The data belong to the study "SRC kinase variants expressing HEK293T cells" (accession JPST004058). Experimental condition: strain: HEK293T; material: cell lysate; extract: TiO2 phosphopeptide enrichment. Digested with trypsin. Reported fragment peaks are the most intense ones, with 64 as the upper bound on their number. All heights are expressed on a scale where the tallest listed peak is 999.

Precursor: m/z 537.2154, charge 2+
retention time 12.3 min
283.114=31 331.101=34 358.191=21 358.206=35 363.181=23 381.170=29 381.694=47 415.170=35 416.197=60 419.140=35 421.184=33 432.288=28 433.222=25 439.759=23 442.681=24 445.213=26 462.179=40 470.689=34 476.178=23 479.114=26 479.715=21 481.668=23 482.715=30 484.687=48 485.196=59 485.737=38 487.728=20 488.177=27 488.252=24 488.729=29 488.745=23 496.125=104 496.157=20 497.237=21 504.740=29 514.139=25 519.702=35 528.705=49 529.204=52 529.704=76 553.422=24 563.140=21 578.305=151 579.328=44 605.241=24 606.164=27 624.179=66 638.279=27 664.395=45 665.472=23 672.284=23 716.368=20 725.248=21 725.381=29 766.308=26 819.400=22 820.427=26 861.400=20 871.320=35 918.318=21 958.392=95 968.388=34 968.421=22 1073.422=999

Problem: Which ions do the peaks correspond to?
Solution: 578.31 -> y4 | 358.19 -> y5++ +H | 958.39 -> y6 +Y(+79.97) | 496.13 -> b3 +DY(+79.97)H | 624.18 -> b4 +Q | 433.22 -> y3-NH3 | 606.16 -> b4-H2O | 528.71 -> precursor-NH3++ | 1073.42 -> precursor | 529.20 -> precursor-NH3++ isotope

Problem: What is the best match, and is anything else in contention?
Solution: DY(+79.97)HQQFR (prob. 99%)